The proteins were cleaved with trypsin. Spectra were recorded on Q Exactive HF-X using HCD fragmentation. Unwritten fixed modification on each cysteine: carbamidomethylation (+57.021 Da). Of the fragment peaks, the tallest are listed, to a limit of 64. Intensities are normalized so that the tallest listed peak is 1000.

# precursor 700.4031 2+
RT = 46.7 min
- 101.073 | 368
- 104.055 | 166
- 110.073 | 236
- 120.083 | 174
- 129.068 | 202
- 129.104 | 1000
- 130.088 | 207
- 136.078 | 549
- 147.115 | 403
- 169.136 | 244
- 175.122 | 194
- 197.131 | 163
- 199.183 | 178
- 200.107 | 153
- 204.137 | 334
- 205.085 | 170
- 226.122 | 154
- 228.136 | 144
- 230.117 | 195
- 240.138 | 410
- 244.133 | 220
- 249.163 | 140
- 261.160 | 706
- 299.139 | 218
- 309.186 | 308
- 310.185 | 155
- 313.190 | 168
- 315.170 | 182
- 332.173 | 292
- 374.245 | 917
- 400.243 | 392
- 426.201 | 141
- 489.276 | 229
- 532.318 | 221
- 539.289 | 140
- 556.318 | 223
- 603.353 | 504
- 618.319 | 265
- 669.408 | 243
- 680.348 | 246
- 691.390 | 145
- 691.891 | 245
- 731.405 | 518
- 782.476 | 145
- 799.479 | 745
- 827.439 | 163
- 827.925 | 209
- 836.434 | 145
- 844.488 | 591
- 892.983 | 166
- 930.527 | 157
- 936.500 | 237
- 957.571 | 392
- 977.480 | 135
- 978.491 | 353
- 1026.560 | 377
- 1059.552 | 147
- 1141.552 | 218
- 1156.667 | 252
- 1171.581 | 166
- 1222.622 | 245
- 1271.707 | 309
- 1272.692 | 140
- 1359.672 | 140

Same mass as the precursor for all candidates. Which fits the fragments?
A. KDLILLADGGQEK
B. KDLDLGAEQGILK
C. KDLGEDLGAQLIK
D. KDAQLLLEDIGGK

Chosen: D (KDAQLLLEDIGGK).

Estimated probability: 99%
Identified fragments:
| m/z | ion |
|---|---|
| 101.073 | imm(Q) |
| 129.104 | y(1)-H2O+ |
| 130.088 | y(1)-NH3+ |
| 147.115 | y(1)+ |
| 200.107 | internal-AQ |
| 204.137 | y(2)+ |
| 226.122 | b(2)-H2O+ |
| 228.136 | internal-IGG |
| 244.133 | b(2)+ |
| 261.160 | y(3)+ |
| 313.190 | internal-AQL |
| 315.170 | b(3)+ |
| 374.245 | y(4)+ |
| 426.201 | b(4)-NH3+ |
| 489.276 | y(5)+ |
| 539.289 | b(5)-NH3+ |
| 556.318 | b(5)+ |
| 618.319 | y(6)+ |
| 669.408 | b(6)+ |
| 691.390 | precursor-H2O++ |
| 691.891 | precursor-NH3++ |
| 731.405 | y(7)+ |
| 844.488 | y(8)+ |
| 957.571 | y(9)+ |
| 1026.560 | b(9)+ |
| 1156.667 | y(11)+ |
| 1271.707 | y(12)+ |
Looks chimeric with: GATSLQAIHYEMPVASAQVK, 3+, precursor 701.04. Ions: b(2)+ 129.068, b(3)+ 230.117, y(5)+ 532.318, y(6)+ 603.353, y(8)+ 799.479, y(9)+ 930.527